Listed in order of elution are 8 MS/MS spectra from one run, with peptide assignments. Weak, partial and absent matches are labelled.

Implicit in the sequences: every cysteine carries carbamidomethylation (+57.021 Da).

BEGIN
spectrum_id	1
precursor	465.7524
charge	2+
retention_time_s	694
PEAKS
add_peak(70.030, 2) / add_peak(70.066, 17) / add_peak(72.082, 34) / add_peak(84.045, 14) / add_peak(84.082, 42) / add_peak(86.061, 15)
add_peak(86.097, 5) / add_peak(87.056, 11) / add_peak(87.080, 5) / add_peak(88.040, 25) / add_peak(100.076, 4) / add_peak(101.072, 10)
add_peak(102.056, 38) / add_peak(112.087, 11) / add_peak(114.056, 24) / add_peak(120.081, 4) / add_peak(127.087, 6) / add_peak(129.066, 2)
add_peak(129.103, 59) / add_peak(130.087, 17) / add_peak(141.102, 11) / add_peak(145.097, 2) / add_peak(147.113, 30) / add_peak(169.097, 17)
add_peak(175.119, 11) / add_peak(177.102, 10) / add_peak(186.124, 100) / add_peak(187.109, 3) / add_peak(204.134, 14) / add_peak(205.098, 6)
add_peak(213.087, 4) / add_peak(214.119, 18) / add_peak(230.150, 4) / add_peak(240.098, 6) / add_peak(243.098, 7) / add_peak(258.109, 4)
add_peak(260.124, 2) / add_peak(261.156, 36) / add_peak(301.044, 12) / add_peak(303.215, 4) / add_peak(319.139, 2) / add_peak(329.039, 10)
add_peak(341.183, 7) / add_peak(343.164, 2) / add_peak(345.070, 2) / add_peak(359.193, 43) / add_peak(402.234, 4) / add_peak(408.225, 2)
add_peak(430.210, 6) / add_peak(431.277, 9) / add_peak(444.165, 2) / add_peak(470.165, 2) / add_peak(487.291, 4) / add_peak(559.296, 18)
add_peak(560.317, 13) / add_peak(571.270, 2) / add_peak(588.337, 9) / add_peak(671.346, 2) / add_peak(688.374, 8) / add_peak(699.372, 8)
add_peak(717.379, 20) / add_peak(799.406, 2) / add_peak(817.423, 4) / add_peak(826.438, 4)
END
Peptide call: NVETKPDK
Chance of being right: 0.90
Alternatives: none found
Calculated mass: 929.4818 Da
Fragment matches:
  186.124 a2
  129.103 y1-H2O
  359.193 y3
  84.082 K-NH3 immonium
  102.056 E immonium
  72.082 V immonium
  147.113 y1
  88.040 D immonium
  717.379 y6
  214.119 b2
  130.087 y1-NH3
  70.066 P immonium
  84.045 E-H2O immonium
  87.056 a1
  588.337 y5
  699.372 y6-H2O
  341.183 y3-H2O
  487.291 y4
  343.164 b3

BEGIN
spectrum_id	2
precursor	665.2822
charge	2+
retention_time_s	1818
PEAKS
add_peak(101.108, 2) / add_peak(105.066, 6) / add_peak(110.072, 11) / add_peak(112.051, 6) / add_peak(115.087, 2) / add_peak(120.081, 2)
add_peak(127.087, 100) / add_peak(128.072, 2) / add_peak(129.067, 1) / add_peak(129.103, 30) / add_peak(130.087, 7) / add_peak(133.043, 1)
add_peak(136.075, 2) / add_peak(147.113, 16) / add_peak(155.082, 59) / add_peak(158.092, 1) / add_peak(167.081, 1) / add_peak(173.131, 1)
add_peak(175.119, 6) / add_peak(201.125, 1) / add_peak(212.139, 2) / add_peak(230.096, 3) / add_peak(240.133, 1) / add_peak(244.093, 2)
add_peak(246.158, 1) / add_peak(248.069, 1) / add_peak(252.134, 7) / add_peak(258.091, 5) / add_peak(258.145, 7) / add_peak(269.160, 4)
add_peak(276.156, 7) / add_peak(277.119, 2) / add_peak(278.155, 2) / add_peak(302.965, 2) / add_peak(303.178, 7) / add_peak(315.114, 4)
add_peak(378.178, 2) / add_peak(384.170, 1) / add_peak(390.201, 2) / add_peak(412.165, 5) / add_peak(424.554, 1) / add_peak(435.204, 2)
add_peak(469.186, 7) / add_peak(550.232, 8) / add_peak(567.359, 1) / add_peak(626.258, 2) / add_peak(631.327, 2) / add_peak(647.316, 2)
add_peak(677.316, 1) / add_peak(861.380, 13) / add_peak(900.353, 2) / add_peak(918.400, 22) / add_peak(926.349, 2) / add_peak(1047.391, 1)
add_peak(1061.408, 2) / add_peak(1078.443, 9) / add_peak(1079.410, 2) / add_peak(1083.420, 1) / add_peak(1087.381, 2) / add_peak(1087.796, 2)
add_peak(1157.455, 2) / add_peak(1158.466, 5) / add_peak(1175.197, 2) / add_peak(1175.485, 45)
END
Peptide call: GPPCGPVN[Deamidated]CNEK
Chance of being right: 0.98
Alternatives: none found
Calculated mass: 1328.5489 Da
Fragment matches:
  127.087 a2
  155.082 b2
  1175.485 y10
  129.103 y1-H2O
  918.400 y8
  147.113 y1
  861.380 y7
  1078.443 y9
  550.232 y4
  130.087 y1-NH3
  258.145 y2-H2O
  252.134 b3
  276.156 y2
  469.186 b5
  412.165 b4
  258.091 internal-PC
  1158.466 y10-NH3
  315.114 internal-PCG
  230.096 internal-PC-CO
  244.093 internal-NE
  1061.408 y9-NH3
  626.258 internal-PCGPVN[Deamidated]
  390.201 y3
  101.108 K immonium
  133.043 C(cam) immonium
  384.170 a4

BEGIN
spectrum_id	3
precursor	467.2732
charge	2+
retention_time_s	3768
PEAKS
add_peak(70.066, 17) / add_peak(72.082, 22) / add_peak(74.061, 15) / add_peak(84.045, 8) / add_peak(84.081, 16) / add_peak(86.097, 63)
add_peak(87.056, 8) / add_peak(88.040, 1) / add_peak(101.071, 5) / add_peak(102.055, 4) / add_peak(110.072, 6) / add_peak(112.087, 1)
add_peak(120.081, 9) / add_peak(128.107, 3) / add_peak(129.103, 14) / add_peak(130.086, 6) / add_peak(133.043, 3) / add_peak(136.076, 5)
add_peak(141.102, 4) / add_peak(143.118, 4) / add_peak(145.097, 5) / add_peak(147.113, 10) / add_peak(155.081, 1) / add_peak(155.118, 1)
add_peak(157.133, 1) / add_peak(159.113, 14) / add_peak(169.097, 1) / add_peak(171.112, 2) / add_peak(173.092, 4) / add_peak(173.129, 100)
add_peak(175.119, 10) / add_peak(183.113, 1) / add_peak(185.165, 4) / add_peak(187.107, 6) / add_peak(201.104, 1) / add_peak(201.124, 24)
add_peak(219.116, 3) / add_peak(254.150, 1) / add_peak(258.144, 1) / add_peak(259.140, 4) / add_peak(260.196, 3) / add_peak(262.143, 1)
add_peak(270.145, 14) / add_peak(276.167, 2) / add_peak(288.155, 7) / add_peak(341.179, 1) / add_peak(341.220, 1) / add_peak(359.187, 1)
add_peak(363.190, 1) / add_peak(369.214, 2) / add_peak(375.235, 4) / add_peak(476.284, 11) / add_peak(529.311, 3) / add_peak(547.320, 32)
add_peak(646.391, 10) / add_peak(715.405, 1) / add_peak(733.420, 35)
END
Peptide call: SLSVATVTR
Chance of being right: 0.99
Alternatives: none found
Calculated mass: 932.5291 Da
Fragment matches:
  173.129 a2
  86.097 L/I immonium
  733.420 y7
  547.320 y5
  201.124 b2
  72.082 V immonium
  74.061 T immonium
  159.113 internal-SV-CO
  270.145 b3-H2O
  476.284 y4
  175.119 y1
  646.391 y6
  288.155 b3
  187.107 internal-SV
  145.097 internal-AT-CO
  143.118 internal-VA-CO
  259.140 y2-NH3
  173.092 internal-AT
  375.235 y3
  529.311 y5-H2O
  171.112 internal-VA
  276.167 y2
  369.214 b4-H2O
  112.087 R-NH3 immonium
  169.097 internal-SV-H2O
  258.144 internal-SVA
  183.113 b2-H2O
  715.405 y7-H2O
  155.081 internal-AT-H2O

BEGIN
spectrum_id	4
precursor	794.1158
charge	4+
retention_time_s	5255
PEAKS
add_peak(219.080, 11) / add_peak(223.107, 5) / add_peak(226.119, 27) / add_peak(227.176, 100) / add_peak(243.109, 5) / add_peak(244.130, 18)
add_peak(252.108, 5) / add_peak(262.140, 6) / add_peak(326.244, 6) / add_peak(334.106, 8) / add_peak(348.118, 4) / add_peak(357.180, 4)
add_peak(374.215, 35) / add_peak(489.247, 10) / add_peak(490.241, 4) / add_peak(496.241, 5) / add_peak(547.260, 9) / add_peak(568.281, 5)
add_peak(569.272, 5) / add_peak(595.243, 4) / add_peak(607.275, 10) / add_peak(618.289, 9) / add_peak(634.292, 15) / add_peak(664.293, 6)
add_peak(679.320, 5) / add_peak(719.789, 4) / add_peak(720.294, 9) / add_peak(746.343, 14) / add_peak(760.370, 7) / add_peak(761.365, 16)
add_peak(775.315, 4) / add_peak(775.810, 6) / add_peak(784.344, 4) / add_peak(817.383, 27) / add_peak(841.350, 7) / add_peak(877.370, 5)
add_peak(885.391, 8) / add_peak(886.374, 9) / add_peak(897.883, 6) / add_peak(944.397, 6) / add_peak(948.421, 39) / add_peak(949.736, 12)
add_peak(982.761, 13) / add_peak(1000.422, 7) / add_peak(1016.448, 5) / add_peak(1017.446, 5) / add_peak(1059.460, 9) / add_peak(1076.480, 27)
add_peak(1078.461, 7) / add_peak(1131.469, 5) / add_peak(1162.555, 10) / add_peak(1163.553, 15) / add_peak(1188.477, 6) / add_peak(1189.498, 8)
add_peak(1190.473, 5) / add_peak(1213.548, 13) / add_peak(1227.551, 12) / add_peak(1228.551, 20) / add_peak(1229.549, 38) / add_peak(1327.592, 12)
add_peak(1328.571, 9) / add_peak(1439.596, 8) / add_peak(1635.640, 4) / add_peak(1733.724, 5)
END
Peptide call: LLVSMCQGNRDENQSINHQMAQEDAQR with an M+1 precursor
Chance of being right: 0.85
Alternatives: none found
Calculated mass: 3171.4244 Da
Fragment matches:
  227.176 b2
  948.421 y8
  374.215 y3
  817.383 y7
  1076.480 y9
  746.343 y6
  982.761 y25³⁺
  1213.548 y10
  1327.592 y11
  949.736 y24³⁺
  219.080 internal-SM
  607.275 y10²⁺
  489.247 y4
  618.289 y5
  1059.460 y9-NH3
  664.293 y11²⁺
  326.244 b3
  252.108 internal-NH
  243.109 internal-NQ

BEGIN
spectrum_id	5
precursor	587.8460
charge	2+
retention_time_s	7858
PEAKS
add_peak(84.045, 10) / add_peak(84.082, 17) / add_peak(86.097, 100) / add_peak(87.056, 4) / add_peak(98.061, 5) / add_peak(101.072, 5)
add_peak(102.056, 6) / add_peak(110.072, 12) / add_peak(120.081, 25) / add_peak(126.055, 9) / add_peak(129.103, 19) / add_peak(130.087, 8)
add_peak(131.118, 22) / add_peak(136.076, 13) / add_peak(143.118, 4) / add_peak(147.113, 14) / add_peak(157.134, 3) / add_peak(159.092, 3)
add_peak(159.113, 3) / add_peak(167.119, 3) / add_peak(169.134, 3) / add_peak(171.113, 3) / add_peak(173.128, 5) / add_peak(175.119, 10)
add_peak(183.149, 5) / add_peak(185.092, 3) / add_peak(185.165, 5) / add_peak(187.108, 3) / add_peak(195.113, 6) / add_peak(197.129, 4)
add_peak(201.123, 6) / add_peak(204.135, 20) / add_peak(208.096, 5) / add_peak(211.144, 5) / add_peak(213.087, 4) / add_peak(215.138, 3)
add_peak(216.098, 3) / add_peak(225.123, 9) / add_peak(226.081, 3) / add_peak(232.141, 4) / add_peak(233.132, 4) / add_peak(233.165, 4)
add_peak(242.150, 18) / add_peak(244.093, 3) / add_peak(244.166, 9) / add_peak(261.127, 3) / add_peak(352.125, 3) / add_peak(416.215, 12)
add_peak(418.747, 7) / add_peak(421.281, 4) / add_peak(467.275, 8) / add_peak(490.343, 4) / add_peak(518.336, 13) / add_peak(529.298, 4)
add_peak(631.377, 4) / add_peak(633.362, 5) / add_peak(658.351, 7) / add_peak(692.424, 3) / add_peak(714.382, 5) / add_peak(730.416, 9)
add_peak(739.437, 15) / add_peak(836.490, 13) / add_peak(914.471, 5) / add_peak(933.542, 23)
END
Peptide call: LQPPPLLPDGK
Chance of being right: 0.99
Alternatives: none found
Calculated mass: 1173.6758 Da
Fragment matches:
  86.097 L/I immonium
  933.542 y9
  204.135 y2
  129.103 y1-H2O
  242.150 b2
  84.082 K-NH3 immonium
  739.437 y7
  147.113 y1
  836.490 y8
  518.336 internal-PPPLL
  416.215 y4
  84.045 Q-NH3 immonium
  225.123 b2-NH3
  130.087 y1-NH3
  467.275 y9²⁺
  418.747 y8²⁺
  195.113 internal-PP
  101.072 Q immonium
  183.149 internal-PL-CO
  211.144 internal-PL
  633.362 internal-PPLLPD
  421.281 internal-PPLL
  529.298 y5
  213.087 internal-PD
  167.119 internal-PP-CO
  187.108 y2-NH3
  185.092 internal-PD-CO

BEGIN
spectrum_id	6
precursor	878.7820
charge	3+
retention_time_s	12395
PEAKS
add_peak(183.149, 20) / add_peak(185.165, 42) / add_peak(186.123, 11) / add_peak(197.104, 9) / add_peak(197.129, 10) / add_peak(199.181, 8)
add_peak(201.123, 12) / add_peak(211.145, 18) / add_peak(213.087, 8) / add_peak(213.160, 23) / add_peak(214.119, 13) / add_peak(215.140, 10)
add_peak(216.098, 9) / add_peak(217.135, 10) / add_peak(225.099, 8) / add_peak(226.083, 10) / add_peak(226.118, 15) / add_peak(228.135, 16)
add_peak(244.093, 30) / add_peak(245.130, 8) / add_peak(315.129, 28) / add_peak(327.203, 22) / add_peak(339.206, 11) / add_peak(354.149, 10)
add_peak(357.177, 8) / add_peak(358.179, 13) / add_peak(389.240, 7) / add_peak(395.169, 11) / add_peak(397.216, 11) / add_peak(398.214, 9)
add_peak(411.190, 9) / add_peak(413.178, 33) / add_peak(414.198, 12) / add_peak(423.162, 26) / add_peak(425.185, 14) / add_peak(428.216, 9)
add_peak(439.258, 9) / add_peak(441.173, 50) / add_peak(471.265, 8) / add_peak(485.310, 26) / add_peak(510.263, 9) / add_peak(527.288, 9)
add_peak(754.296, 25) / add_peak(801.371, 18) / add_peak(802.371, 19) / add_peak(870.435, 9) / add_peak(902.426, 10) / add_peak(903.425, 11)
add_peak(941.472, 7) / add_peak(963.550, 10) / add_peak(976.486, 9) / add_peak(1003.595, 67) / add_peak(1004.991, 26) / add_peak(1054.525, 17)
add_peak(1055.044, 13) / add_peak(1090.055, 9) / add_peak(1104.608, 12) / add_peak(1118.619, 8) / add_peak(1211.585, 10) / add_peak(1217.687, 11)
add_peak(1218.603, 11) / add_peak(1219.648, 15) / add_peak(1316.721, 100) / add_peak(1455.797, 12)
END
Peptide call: VLNEAVGAMMYHTITLTREDLEK
Chance of being right: 0.90
Alternatives: none found
Calculated mass: 2633.3193 Da
Fragment matches:
  185.165 a2
  315.129 internal-NEA
  1004.991 y17²⁺
  213.160 b2
  327.203 b3
  1054.525 y18²⁺
  228.135 internal-AVG
  1455.797 y12
  1104.608 y9
  414.198 internal-NEAV
  1217.687 y10
  1211.585 y21²⁺
  527.288 b5
  1090.055 y19²⁺
  510.263 b5-NH3
  976.486 y16²⁺
  428.216 internal-LNEA
  357.177 internal-LNE
  389.240 y3

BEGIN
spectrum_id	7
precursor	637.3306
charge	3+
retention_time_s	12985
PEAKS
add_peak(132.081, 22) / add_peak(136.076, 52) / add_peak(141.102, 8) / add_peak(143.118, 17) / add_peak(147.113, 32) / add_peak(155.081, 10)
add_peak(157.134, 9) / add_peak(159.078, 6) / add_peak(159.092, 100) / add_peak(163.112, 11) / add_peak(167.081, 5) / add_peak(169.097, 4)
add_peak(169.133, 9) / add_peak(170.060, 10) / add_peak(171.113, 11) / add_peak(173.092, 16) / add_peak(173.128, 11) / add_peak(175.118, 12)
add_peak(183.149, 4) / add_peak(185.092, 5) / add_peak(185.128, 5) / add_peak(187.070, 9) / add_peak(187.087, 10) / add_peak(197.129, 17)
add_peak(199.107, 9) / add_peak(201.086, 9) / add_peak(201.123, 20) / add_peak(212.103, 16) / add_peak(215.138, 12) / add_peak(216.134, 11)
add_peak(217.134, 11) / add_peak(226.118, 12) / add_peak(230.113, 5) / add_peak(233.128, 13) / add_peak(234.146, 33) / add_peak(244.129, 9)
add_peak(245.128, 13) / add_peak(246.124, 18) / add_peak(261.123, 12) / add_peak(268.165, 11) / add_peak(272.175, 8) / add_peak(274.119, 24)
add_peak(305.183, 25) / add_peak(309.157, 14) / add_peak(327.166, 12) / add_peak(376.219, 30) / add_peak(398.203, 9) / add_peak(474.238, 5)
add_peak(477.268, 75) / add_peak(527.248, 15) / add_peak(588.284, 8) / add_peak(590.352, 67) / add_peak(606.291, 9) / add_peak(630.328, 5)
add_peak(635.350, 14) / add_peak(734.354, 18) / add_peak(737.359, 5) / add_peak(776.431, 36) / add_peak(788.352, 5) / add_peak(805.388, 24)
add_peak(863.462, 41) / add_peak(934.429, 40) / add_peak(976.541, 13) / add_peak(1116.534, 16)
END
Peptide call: FPYPTQAELSWLTAASK
Chance of being right: 0.99
Alternatives: none found
Calculated mass: 1908.9622 Da
Fragment matches:
  159.092 W immonium
  477.268 y5
  590.352 y6
  136.076 Y immonium
  863.462 y8
  934.429 b8
  776.431 y7
  234.146 y2
  147.113 y1
  376.219 y4
  305.183 y3
  274.119 internal-SW
  805.388 b7
  201.123 internal-LS
  734.354 b6
  246.124 internal-SW-CO
  197.129 internal-LT-H2O
  212.103 internal-TQ-H2O
  173.092 internal-TA
  1116.534 b10-H2O
  527.248 internal-PTQAE
  309.157 internal-PTQ-H2O
  233.128 internal-PY-CO
  245.128 b2
  976.541 y9
  327.166 internal-PTQ
  261.123 internal-PY
  226.118 internal-TAA-H2O
  215.138 internal-LT
  173.128 internal-LS-CO
  217.134 a2
  216.134 y2-H2O
  171.113 internal-PT-CO
  155.081 internal-TA-H2O
  201.086 internal-AE
  244.129 internal-TAA
  398.203 internal-PTQA
  199.107 internal-PT
  606.291 b5
  588.284 b5-H2O
  159.078 internal-AS
  230.113 internal-TQ

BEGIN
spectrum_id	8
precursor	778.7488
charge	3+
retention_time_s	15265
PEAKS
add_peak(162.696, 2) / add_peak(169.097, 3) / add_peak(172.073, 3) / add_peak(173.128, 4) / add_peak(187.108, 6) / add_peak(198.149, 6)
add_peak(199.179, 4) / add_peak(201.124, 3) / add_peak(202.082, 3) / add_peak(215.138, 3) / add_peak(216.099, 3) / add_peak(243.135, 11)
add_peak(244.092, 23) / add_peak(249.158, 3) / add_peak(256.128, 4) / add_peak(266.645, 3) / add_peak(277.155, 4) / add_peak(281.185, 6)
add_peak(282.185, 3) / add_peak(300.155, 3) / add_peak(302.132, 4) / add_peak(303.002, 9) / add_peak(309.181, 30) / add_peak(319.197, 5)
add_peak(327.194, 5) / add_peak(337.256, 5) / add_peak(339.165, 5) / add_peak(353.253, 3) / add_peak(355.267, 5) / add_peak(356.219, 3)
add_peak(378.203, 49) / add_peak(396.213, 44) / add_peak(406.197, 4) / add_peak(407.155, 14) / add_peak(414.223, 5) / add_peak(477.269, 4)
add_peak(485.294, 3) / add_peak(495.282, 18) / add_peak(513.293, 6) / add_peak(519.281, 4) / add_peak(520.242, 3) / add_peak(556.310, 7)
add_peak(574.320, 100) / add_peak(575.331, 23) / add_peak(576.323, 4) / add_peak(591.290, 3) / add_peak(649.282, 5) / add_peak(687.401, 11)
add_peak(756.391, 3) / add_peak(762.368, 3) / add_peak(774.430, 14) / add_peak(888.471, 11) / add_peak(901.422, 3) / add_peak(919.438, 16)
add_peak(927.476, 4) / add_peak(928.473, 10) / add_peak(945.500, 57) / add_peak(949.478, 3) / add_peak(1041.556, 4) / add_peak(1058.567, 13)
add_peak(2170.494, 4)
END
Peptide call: ILTSVDQ[Deamidated]YLELIGNSLPGTTAK
Chance of being right: 0.60
Alternatives: ILTSVDQYLELIGNSLPGTTAK with an M+1 precursor, probability 0.30
Fragment matches under the best match:
  574.320 y6
  945.500 y10
  774.430 y8
  1058.567 y11
  888.471 y9
  687.401 y7
  928.473 y10-NH3
  556.310 y6-H2O
  319.197 y3
  406.197 internal-Q[Deamidated]YL
  927.476 y10-H2O
  302.132 internal-SVD
  256.128 internal-PGT
  477.269 y5
  1041.556 y11-NH3
  519.281 internal-YLEL
  199.179 a2
  201.124 y2-NH3
  356.219 internal-LEL

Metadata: This sample is of Homo sapiens origin. Sample details: material: cell line; strain: OVCAR3. Proteins were digested with trypsin. Peptides were fragmented with HCD.